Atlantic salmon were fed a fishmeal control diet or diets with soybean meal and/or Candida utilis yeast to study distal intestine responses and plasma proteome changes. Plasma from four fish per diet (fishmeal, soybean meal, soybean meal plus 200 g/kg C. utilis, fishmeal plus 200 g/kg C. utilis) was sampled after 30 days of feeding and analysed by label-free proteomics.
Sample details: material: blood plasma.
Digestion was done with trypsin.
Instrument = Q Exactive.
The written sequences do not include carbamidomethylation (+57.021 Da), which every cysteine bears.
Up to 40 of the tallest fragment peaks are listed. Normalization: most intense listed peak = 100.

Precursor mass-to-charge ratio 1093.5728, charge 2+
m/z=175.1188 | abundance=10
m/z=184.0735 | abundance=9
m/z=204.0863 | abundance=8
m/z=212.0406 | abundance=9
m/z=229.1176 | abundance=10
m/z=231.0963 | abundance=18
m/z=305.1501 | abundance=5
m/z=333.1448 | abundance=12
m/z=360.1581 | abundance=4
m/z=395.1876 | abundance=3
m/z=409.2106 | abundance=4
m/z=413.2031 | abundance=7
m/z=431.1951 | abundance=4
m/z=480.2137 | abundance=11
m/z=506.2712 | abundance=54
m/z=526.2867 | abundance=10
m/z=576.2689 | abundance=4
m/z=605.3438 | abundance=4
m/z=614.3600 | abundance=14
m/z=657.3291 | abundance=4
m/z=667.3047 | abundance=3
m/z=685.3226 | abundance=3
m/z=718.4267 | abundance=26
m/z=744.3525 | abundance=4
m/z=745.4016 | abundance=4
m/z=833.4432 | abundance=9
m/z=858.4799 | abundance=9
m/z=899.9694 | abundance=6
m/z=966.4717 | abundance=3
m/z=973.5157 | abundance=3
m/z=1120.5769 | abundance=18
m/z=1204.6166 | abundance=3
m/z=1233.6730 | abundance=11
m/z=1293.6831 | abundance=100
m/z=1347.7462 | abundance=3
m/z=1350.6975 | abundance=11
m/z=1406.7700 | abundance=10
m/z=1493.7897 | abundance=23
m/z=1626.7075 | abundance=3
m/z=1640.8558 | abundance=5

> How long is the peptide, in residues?
19 amino acid residues.

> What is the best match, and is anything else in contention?
TELTTFSLPYSLDLVPSFR - 0.99

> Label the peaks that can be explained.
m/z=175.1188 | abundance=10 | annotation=y_1+
m/z=184.0735 | abundance=9 | annotation=unknown
m/z=204.0863 | abundance=8 | annotation=unknown
m/z=212.0406 | abundance=9 | annotation=unknown
m/z=229.1176 | abundance=10 | annotation=int(LD)
m/z=231.0963 | abundance=18 | annotation=b_2+
m/z=305.1501 | abundance=5 | annotation=unknown
m/z=333.1448 | abundance=12 | annotation=unknown
m/z=360.1581 | abundance=4 | annotation=unknown
m/z=395.1876 | abundance=3 | annotation=unknown
m/z=409.2106 | abundance=4 | annotation=unknown
m/z=413.2031 | abundance=7 | annotation=unknown
m/z=431.1951 | abundance=4 | annotation=unknown
m/z=480.2137 | abundance=11 | annotation=unknown
m/z=506.2712 | abundance=54 | annotation=y_4+
m/z=526.2867 | abundance=10 | annotation=unknown
m/z=576.2689 | abundance=4 | annotation=int(PYSLD)
m/z=605.3438 | abundance=4 | annotation=y_5+
m/z=614.3600 | abundance=14 | annotation=unknown
m/z=657.3291 | abundance=4 | annotation=unknown
m/z=667.3047 | abundance=3 | annotation=unknown
m/z=685.3226 | abundance=3 | annotation=unknown
m/z=718.4267 | abundance=26 | annotation=y_6+
m/z=744.3525 | abundance=4 | annotation=unknown
m/z=745.4016 | abundance=4 | annotation=unknown
m/z=833.4432 | abundance=9 | annotation=y_7+
m/z=858.4799 | abundance=9 | annotation=unknown
m/z=899.9694 | abundance=6 | annotation=unknown
m/z=966.4717 | abundance=3 | annotation=unknown
m/z=973.5157 | abundance=3 | annotation=unknown
m/z=1120.5769 | abundance=18 | annotation=unknown
m/z=1204.6166 | abundance=3 | annotation=unknown
m/z=1233.6730 | abundance=11 | annotation=unknown
m/z=1293.6831 | abundance=100 | annotation=y_11+
m/z=1347.7462 | abundance=3 | annotation=unknown
m/z=1350.6975 | abundance=11 | annotation=unknown
m/z=1406.7700 | abundance=10 | annotation=y_12+
m/z=1493.7897 | abundance=23 | annotation=y_13+
m/z=1626.7075 | abundance=3 | annotation=unknown
m/z=1640.8558 | abundance=5 | annotation=y_14+